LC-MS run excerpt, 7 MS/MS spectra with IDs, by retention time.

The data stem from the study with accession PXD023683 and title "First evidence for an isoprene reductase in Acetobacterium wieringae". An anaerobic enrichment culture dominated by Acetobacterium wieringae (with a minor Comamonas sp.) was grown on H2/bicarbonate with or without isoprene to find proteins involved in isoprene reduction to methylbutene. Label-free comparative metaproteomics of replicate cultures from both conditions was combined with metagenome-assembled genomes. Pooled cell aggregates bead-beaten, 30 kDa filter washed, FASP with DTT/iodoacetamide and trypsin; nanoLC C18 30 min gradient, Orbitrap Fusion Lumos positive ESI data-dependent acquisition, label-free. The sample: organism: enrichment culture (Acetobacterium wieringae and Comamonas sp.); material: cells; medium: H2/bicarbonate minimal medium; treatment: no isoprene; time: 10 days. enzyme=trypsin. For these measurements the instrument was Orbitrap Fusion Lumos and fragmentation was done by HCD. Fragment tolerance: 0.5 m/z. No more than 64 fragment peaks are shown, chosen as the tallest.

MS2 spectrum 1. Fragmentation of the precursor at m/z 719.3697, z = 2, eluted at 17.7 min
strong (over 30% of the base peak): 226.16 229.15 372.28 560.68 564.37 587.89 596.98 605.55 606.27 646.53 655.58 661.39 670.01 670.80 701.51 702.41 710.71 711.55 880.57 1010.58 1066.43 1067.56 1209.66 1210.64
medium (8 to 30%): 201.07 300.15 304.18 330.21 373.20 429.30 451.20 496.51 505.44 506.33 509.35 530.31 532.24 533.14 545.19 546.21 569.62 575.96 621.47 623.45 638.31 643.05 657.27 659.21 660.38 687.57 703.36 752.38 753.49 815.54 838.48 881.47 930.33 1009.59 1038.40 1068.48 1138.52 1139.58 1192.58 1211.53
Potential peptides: {"VEAEEKENHPKK": "firm"}
Labelled peaks: y(3) (372.28), y(4) (509.35), y(5) (623.45), y(6) (752.38), y(7) (880.57), y(8) (1009.59), y(8)++ (505.44), y(9) (1138.52), y(10) (1209.66), y(10)++ (605.55), y(11)++ (670.01), b(2) (229.15), b(3) (300.15), b(4) (429.30), b(7) (815.54), b(9) (1066.43), b(11)++ (646.53), y(10)-NH3 (1192.58), a(2) (201.07), a(5) (530.31), parent-H2O++ (710.71), y(3) isotope (373.20), y(7) isotope (881.47), b(9) isotope (1067.56), y(9) isotope (1139.58), y(10) isotope (1210.64)

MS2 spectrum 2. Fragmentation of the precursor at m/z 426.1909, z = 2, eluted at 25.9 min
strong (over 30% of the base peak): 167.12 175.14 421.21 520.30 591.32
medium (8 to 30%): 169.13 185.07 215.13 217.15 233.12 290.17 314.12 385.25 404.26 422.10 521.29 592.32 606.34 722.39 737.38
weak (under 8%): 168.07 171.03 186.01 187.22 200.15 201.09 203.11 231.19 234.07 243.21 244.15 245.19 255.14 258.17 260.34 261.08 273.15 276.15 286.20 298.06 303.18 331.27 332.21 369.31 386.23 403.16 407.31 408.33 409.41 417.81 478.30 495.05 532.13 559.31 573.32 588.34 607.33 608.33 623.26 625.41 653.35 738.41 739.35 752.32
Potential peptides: {"EMAVMDR": "firm"}
Labelled peaks: y(1) (175.14), y(2) (290.17), y(3) (421.21), y(4) (520.30), y(5) (591.32), y(6) (722.39), b(2) (261.08), b(3) (332.21), y(2)-NH3 (273.15), y(3)-NH3 (404.26), y(5)-H2O (573.32), b(3)-H2O (314.12), a(2) (233.12), y(3) isotope (422.10), y(4) isotope (521.29), y(5) isotope (592.32)

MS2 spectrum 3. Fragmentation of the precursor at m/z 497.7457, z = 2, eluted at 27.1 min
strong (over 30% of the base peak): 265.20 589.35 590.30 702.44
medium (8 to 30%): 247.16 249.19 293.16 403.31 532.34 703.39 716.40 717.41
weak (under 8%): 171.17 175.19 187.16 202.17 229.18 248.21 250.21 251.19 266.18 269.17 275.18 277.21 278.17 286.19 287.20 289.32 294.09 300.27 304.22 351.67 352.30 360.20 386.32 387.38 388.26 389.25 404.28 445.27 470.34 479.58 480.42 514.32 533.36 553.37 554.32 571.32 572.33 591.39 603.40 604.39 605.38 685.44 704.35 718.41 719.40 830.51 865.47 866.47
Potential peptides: {"EYLGEVER": "firm"}
Labelled peaks: y(1) (175.19), y(2) (304.22), y(3) (403.31), y(4) (532.34), y(5) (589.35), y(6) (702.44), y(6)++ (351.67), y(7) (865.47), b(2) (293.16), y(3)-NH3 (386.32), y(5)-H2O (571.32), b(2)-H2O (275.18), b(3)-H2O (388.26), b(4)-H2O (445.27), a(2) (265.20), b(3)-H2O isotope (389.25), y(3) isotope (404.28), y(4) isotope (533.36), y(5) isotope (590.30), y(6) isotope (703.39), y(7) isotope (866.47)

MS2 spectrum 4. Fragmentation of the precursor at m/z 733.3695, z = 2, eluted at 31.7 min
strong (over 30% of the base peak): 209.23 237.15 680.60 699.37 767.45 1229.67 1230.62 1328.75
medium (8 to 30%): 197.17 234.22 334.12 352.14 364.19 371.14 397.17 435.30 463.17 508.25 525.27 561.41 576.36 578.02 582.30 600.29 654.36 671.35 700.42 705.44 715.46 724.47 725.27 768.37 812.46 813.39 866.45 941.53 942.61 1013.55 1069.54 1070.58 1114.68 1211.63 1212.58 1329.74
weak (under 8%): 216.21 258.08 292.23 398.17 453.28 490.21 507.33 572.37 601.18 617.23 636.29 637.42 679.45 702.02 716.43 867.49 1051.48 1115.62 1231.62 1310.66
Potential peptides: {"HVDTFVLEQYSK": "firm"}
Labelled peaks: y(2) (234.22), y(3) (397.17), y(4) (525.27), y(5) (654.36), y(6) (767.45), y(7) (866.45), y(8) (1013.55), y(9) (1114.68), y(10) (1229.67), y(11) (1328.75), b(2) (237.15), b(3) (352.14), b(4) (453.28), b(5) (600.29), b(6) (699.37), b(7) (812.46), b(8) (941.53), b(9) (1069.54), y(2)-H2O (216.21), y(4)-NH3 (508.25), y(5)-H2O (636.29), y(10)-H2O (1211.63), y(10)-NH3 (1212.58), y(11)-H2O (1310.66), b(3)-H2O (334.12), b(4)-H2O (435.30), b(5)-H2O (582.30), b(9)-H2O (1051.48), a(2) (209.23), a(5) (572.37), a(6) (671.35), parent-H2O++ (724.47), b(5) isotope (601.18), b(6) isotope (700.42), y(6) isotope (768.37), b(7) isotope (813.39), y(7) isotope (867.49), b(8) isotope (942.61), b(9) isotope (1070.58), y(9) isotope (1115.62), y(10) isotope (1230.62), y(11) isotope (1329.74)

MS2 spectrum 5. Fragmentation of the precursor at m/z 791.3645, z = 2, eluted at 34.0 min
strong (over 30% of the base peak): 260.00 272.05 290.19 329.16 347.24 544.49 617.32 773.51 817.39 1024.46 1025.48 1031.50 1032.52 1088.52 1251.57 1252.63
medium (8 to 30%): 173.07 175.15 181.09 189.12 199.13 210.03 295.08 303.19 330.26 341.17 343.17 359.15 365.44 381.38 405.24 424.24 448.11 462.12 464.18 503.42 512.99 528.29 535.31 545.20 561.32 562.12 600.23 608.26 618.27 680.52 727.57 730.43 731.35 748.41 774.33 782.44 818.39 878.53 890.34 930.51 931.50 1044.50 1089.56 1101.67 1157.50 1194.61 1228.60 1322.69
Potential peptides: {"GMAAGYTLSLPDDDR": "firm"}
Labelled peaks: y(1) (175.15), y(2) (290.19), y(3) (405.24), y(5) (617.32), y(6) (730.43), y(7) (817.39), y(8) (930.51), y(9) (1031.50), y(10) (1194.61), y(11) (1251.57), y(12) (1322.69), b(2) (189.12), b(3) (260.00), y(5)-NH3 (600.23), b(11)-H2O (1044.50), a(4) (303.19), parent-H2O++ (782.44), y(5) isotope (618.27), y(6) isotope (731.35), y(7) isotope (818.39), y(9) isotope (1032.52), y(11) isotope (1252.63)

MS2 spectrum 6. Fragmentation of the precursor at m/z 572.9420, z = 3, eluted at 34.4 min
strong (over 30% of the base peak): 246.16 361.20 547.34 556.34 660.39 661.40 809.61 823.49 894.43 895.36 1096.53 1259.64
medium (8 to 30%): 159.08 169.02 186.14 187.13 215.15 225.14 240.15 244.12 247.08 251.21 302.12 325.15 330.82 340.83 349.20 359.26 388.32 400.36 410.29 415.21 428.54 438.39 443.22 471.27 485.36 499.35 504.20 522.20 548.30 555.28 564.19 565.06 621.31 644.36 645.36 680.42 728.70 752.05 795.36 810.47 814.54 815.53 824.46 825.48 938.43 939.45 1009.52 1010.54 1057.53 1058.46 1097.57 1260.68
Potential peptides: {"VDDKYSADYLWDVK": "firm"}
Labelled peaks: y(2) (246.16), y(3) (361.20), y(4) (547.34), y(5) (660.39), y(5)++ (330.82), y(6) (823.49), y(7) (938.43), y(8) (1009.52), y(9) (1096.53), y(10) (1259.64), y(12)++ (752.05), y(13)++ (809.61), b(2) (215.15), b(5) (621.31), b(8) (894.43), b(9) (1057.53), immonium W (159.08), y(4) isotope (548.30), y(5) isotope (661.40), y(6) isotope (824.46), b(8) isotope (895.36), y(7) isotope (939.45), y(8) isotope (1010.54), b(9) isotope (1058.46), y(9) isotope (1097.57), y(10) isotope (1260.68)

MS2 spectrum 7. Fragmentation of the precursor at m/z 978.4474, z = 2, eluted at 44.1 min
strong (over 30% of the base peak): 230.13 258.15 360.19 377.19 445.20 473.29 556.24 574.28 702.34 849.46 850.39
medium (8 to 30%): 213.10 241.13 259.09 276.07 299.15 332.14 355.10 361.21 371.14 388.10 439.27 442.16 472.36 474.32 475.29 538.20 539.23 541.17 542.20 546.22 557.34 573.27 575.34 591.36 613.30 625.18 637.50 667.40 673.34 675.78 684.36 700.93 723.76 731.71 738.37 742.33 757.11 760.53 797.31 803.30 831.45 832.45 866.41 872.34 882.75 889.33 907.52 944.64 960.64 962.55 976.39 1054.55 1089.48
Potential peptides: {"SANDSVGEFSIPDFLTQE": "firm"}
Labelled peaks: y(2) (276.07), y(3) (377.19), y(5) (637.50), y(7) (849.46), y(8) (962.55), b(4) (388.10), b(5) (475.29), b(6) (574.28), b(8) (760.53), b(9) (907.52), y(2)-H2O (258.15), y(4)-H2O (472.36), y(7)-H2O (831.45), b(4)-NH3 (371.14), b(6)-H2O (556.24), b(7)-H2O (613.30), b(8)-H2O (742.33), b(9)-H2O (889.33), b(10)-H2O (976.39), b(11)-H2O (1089.48), a(6) (546.22), a(4) or y(3)-NH3 (360.19), b(6) isotope (575.34), y(7) isotope (850.39)